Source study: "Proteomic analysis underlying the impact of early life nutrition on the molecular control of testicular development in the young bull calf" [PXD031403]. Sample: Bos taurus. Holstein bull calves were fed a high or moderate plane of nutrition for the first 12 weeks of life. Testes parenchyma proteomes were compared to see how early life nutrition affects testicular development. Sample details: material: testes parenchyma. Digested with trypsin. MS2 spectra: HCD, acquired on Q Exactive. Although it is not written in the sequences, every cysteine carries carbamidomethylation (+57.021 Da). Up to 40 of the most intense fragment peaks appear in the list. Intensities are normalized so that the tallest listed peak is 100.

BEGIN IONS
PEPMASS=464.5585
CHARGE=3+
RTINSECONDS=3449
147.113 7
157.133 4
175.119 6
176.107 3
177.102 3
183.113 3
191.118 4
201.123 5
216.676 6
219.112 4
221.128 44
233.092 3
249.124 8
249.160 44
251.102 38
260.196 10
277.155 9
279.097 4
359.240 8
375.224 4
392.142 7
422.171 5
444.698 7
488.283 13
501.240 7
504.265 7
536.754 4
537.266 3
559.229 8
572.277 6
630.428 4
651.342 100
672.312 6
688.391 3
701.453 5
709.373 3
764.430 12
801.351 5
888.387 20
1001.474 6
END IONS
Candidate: TFAALSELHCDK 99%
Modifications: only the fixed ones | Molecular formula: C60H94N16O20S | Monoisotopic mass: 1390.6551 Da | Intensity explained: 30% | Measured neutral mass: 1390.654 Da | Residues the ladder does not order: T1-F2, C10-D11
Ion assignments:
- a2, 221.128
- y7, 888.387
- y4, 559.229
- b2, 249.124
- y1, 147.113
- y8++, 501.240
- y7++, 444.698
- y5, 672.312
- y10++, 572.277
- y8, 1001.474
- y3, 422.171
- y6, 801.351
- y9++, 536.754